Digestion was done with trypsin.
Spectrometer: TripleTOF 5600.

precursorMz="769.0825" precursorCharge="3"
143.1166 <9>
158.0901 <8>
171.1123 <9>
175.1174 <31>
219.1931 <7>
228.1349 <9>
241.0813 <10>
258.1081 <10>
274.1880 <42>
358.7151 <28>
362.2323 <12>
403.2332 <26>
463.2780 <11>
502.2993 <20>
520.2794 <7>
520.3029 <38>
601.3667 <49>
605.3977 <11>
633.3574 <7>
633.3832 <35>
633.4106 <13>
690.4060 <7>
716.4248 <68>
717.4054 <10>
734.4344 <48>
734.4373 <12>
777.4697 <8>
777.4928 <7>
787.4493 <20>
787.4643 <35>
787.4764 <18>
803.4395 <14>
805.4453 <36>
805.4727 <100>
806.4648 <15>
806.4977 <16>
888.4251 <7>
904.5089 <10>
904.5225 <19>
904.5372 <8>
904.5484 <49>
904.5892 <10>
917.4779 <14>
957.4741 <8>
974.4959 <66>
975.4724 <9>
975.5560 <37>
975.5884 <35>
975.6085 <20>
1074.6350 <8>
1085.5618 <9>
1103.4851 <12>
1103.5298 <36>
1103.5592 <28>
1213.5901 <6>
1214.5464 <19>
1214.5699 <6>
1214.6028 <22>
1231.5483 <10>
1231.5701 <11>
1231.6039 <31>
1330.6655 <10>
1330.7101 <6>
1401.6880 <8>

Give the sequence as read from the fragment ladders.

A neutral mass of 2304.226 Da follows from the precursor at m/z 769.0825 with charge 3+.

y fragments, read from the C-terminus, starting with one water and one proton (19.018):
y1 175.1174: +156.0996 = R
y2 274.1880: +99.0706 = V
y3 403.2332: +129.0452 = E
y4 502.2993: +99.0661 = V
y5 601.3667: +99.0674 = V
y7 803.4395: +202.0728 = a gap that could be A + M, or D + S
y8 917.4779: +114.0384 = N
y9 974.4959: +57.0180 = G
y10 1103.5298: +129.0339 = E
y11 1231.6039: +128.0741 = Q
y12 1330.6655: +99.0616 = V
y13 1401.6880: +71.0225 = A
Last y -> MH+ (whole peptide): 903.54 = an unassigned stretch

Here is the b series, read from the N-terminus and starting from a proton (1.007):
b1 362.2323: +361.2250 = G with the terminal +304.21
b2 463.2780: +101.0457 = T
b3 520.3029: +57.0249 = G
b4 633.3832: +113.0803 = L/I
b5 734.4344: +101.0512 = T
b6 805.4727: +71.0383 = A
b7 904.5372: +99.0645 = V
b8 975.5884: +71.0512 = A

These steps get as far as (itraq8)-GTGLTAVAVQEGN<202.0728>VVEVR, leaving the gaps open. Leu and Ile weigh the same, so both are written L.

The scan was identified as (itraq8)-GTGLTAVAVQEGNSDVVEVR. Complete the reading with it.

SD weighs 202.059, for the gap of 202.0728.
The whole peptide comes to 2304.223 Da, against 2304.226 measured.

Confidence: confident, 99%
Annotation:
| m/z | ion |
|---|---|
| 805.4727 | b6+ |
| 716.4248 | b5-H2O+ |
| 974.4959 | y9+ |
| 601.3667 | y5+ |
| 734.4344 | b5+ |
| 274.1880 | y2+ |
| 520.3029 | b3+ |
| 1103.5298 | y10+ |
| 633.3832 | b4+ |
| 787.4643 | b6-H2O+ |
| 975.5884 | b8+ |
| 175.1174 | y1+ |
| 1231.6039 | y11+ |
| 403.2332 | y3+ |
| 502.2993 | y4+ |
| 917.4779 | y8+ |
| 803.4395 | y7+ |
| 362.2323 | b1+ |
| 463.2780 | b2+ |
| 1330.6655 | y12+ |
| 258.1081 | internal QE |
| 143.1166 | internal GL-CO |
| 171.1123 | internal GL |
| 228.1349 | internal VQ |
| 1074.6350 | b9+ |
| 957.4741 | y9-NH3+ |
| 1401.6880 | y13+ |
| 158.0901 | y1-NH3+ |
| 904.5372 | b7+ |
| 1214.5699 | y11-NH3+ |
| 1213.5901 | y11-H2O+ |